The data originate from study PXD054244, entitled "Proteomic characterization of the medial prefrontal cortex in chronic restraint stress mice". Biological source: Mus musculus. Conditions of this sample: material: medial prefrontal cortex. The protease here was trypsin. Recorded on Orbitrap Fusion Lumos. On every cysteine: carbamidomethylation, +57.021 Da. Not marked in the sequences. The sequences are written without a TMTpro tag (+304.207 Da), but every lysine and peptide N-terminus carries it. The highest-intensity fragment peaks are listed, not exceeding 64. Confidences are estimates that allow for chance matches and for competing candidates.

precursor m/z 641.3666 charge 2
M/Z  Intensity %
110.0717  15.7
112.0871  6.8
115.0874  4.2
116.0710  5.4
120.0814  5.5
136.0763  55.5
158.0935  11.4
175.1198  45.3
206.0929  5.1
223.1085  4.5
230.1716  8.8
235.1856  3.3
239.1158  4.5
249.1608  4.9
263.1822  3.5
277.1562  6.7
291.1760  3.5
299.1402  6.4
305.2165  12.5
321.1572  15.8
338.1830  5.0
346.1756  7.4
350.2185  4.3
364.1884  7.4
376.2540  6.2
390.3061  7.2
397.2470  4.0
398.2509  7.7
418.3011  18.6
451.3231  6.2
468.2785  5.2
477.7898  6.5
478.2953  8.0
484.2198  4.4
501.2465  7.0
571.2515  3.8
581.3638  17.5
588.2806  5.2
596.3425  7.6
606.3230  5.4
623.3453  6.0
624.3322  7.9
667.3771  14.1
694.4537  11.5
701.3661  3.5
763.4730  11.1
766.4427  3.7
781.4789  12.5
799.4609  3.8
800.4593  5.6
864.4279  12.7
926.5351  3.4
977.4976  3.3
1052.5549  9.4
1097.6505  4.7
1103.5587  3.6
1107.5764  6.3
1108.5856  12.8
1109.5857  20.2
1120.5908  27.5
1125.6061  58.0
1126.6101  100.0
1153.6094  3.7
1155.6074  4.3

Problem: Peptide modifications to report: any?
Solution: Nope.

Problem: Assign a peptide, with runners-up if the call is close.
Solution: IYLSYYR, 99%

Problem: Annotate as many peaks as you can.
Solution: y1+ (175.12), y2+ (338.18), y3+ (501.25), y4+ (588.28), y5+ (701.37), y6+ (864.43), b1+ (418.30), b2+ (581.36), b3+ (694.45), b4+ (781.48), y1-NH3+ (158.09), y2-NH3+ (321.16), y3-NH3+ (484.22), y4-NH3+ (571.25), b4-H2O+ (763.47), b5-H2O+ (926.54), a1+ (390.31), YLS-H2O internal (346.18), YLS internal (364.19), imm. R-NH3 (112.09), imm. Y (136.08), intact tag (305.22)

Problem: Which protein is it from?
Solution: Vacuolar protein sorting-associated protein 52 homolog (Vps52, Q8C754), residues 295 to 301.

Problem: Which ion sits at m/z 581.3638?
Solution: m/z 581.3638 is labelled b2+, which refers to the first 2 residues (IY), charge 1+.